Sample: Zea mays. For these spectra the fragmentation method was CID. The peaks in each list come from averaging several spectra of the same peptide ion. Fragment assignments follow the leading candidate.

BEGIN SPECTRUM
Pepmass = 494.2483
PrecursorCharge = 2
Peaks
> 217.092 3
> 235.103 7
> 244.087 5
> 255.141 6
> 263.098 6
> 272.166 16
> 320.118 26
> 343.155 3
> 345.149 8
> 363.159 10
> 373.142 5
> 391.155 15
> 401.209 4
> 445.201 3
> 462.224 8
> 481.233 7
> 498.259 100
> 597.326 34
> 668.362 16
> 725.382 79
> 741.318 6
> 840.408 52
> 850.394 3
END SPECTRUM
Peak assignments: 272.166 = y2+, 401.209 = y3+, 498.259 = y4+, 597.326 = y5+, 668.362 = y6+, 725.382 = y7+, 840.408 = y8+, 263.098 = b2+, 320.118 = b3+, 391.155 = b4+, 255.141 = y2-NH3+, 481.233 = y4-NH3+, 373.142 = b4-H2O+, 235.103 = a2+, 363.159 = a4+, 244.087 = internal DGA, 343.155 = internal DGAV
Proposed peptides:
* FDGAVPEPR, probability 0.99
Mods: none | Explained intensity: 93% | Cleavages seen: 7 of 8 | Stretches of unproven order: P8-R9